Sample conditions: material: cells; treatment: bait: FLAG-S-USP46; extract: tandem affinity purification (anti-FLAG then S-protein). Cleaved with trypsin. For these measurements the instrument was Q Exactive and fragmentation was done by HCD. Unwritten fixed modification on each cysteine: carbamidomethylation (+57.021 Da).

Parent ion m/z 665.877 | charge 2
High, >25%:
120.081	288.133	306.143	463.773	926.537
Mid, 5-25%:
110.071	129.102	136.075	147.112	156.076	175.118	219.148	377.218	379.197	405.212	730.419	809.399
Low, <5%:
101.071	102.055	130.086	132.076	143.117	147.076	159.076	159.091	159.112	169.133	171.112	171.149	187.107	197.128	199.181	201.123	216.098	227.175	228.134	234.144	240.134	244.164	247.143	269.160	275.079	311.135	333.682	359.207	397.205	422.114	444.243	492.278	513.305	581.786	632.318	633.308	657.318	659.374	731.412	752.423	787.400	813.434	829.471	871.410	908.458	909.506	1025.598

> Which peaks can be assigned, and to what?
175.118 = y1, 659.374 = y5, 730.419 = y6, 926.537 = y8, 463.773 = y8++, 1025.598 = y9, 513.305 = y9++, 159.076 = b2, 306.143 = b3, 405.212 = b4, 909.506 = y8-NH3, 288.133 = b3-H2O, 377.218 = a4, 143.117 = internal VA-CO, 169.133 = internal VP-CO, 171.112 = internal VA, 197.128 = internal VP, 219.148 = internal FV-CO, 247.143 = internal FV, 102.055 = Imm-E, 120.081 = Imm-F

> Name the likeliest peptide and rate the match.
GTFVPVANELKR
Estimated confidence: 99%

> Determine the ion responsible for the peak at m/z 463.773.
At m/z 463.773 the ion is y8++, which denotes the last 8 residues (PVANELKR), charge 2+.

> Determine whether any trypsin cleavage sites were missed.
Missed cleavage count: 1; located after K11.

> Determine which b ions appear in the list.
b2, b3 and b4.